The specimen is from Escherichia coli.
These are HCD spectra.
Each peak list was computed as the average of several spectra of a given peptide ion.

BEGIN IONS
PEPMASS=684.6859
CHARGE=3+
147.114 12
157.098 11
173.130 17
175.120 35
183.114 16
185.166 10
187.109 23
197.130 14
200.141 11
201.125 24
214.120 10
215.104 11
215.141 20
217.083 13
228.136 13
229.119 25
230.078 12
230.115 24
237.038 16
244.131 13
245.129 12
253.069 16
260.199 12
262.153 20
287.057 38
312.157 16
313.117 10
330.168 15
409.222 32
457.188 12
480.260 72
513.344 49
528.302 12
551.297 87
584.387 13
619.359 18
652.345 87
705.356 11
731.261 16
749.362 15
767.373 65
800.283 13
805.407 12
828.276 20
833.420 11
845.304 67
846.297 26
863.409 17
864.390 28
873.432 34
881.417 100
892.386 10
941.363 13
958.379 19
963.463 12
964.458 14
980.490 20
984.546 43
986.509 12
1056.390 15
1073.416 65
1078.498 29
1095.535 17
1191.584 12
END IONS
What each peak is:
- 175.120: y(1)+ +R
- 262.153: y(2)+ +S
- 705.356: y(6)+
- 833.420: y(7)+ +Q
- 964.458: y(8)+ +M
- 1078.498: y(9)+ +N
- 1191.584: y(10)+ +L
- 805.407: y(14)++
- 201.125: b(2)+ +LS
- 330.168: b(3)+ +E
- 245.129: y(2)-NH3+
- 183.114: b(2)-H2O+
- 312.157: b(3)-H2O+
- 173.130: a(2)+
ID: LSELFASLLNMQGEEKSR
Certainty: 0.99
Other possibilities: none in contention
Modifications: none; Molecular formula: C88H146N24O30S; Intensity explained: 16%; Cleavages seen: 10 of 17; Protein match: Mannose-6-phosphate isomerase (manA, P00946); Residues: 180-197; Order not fixed by the main ion series: L1-S2, F5-L8, G13-K16